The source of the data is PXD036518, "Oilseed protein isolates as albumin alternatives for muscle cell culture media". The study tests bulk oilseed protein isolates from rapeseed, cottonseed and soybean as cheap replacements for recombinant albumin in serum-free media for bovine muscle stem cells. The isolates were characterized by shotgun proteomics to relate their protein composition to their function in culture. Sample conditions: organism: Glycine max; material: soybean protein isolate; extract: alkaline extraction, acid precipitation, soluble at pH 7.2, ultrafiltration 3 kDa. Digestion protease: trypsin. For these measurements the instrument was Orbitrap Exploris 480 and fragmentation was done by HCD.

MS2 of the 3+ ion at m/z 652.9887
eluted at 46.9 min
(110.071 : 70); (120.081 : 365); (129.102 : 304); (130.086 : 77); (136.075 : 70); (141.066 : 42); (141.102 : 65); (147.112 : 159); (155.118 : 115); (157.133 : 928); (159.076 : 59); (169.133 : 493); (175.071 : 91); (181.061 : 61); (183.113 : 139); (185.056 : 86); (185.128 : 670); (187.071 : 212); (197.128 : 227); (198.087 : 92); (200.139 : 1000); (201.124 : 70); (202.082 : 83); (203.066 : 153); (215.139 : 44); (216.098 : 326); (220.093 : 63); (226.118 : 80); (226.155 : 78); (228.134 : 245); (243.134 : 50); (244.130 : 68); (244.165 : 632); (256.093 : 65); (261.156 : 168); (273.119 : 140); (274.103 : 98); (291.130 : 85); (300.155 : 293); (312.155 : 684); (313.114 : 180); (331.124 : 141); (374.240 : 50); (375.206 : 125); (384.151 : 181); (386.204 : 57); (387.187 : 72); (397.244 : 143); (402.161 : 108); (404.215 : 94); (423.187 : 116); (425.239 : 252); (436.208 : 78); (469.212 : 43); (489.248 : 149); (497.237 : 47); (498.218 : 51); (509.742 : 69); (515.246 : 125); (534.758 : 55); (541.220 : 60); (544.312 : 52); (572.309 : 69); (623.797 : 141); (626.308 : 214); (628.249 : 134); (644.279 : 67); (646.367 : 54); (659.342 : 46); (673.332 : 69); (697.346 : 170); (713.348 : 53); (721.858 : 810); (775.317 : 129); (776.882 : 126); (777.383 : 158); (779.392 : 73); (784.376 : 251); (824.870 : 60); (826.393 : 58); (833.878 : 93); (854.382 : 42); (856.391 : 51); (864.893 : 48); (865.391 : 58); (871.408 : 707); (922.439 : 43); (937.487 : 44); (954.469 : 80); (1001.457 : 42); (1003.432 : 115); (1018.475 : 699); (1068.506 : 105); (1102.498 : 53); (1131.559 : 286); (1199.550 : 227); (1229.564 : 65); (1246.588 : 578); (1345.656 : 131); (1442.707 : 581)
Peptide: IADSQPVDLFSSAHNMPK (0.99)
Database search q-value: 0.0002
Source protein: Seed maturation protein PM28 (PM28, Q9XES8)
Neutral mass: 1955.944 Da
Fragment assignments:
a2: 157.133
y13++: 721.858
y8: 871.408
y9: 1018.475
internal PVD: 312.155
b2: 185.128
y2: 244.165
y13: 1442.707
y11: 1246.588
internal PV-CO: 169.133
imm(F): 120.081
internal SQ: 216.098
y1-H2O: 129.102
b3: 300.155
y10: 1131.559
internal PVDL: 425.239
y7: 784.376
internal PV: 197.128
y5: 626.308
internal AD: 187.071
internal DSQ-H2O: 313.114
y6: 697.346
y1: 147.112
y14-H2O++ M+1: 777.383
internal DS: 203.066
y4: 489.248
y11++: 623.797
internal DSQ: 331.124
y12: 1345.656
y14-H2O++: 776.882
y3: 375.206
b5: 515.246
internal ADSQ: 402.161
internal ADS: 274.103
internal SQ-H2O: 198.087
internal SS: 175.071
internal DS-H2O: 185.056
internal QP: 226.118
y2-H2O: 226.155
y8++: 436.208
y1-NH3: 130.086
b4: 387.187
imm(H): 110.071
internal PVDLF: 572.309
y12++: 673.332
y9++: 509.742
y11-NH3: 1229.564
internal ADS-H2O: 256.093
internal SA: 159.076
b8: 826.393
y13-NH3++: 713.348
b5-NH3: 498.218
b5-H2O: 497.237
internal PVDLFS: 659.342
y17++: 922.439
y8-NH3: 854.382
internal SA-H2O: 141.066
y9-NH3: 1001.457